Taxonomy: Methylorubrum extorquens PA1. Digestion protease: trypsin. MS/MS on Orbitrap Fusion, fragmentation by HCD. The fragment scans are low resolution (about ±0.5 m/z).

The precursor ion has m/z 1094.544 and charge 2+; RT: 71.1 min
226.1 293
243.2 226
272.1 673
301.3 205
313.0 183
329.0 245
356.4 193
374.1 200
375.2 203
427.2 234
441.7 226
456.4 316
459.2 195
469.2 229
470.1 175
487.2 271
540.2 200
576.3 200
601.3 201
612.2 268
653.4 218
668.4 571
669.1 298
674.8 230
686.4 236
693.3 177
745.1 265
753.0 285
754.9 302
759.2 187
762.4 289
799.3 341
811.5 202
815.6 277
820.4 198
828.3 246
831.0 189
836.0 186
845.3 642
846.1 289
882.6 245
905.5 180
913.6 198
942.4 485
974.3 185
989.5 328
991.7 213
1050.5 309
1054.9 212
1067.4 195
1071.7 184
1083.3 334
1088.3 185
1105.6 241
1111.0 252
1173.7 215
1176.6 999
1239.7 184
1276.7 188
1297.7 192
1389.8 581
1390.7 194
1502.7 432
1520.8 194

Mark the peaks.
272.1 [y2 +PR]; 456.4 [y4 +AL]; 668.4 [y6 +PD]; 828.3 [y7 +C(+57.02)]; 942.4 [y8 +N]; 1105.6 [y9 +Y]; 1176.6 [y10 +A]; 1389.8 [y12 +NV]; 1502.7 [y13 +L]; 374.1 [b5]; 487.2 [b6 +L]; 686.4 [b8 +AQ]; 799.3 [b9 +L]; 913.6 [b10 +N]; 1083.3 [b12 +VA]; 1520.8 [b15 +YNC(+57.02)]; 469.2 [b6-H2O]; 540.2 [b7-H2O]; 459.2 [a6]; 1390.7 [y12 isotope]

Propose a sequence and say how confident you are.
TGSGALAQLNVAYNC(+57.02)PDALPR (confidence 0.99)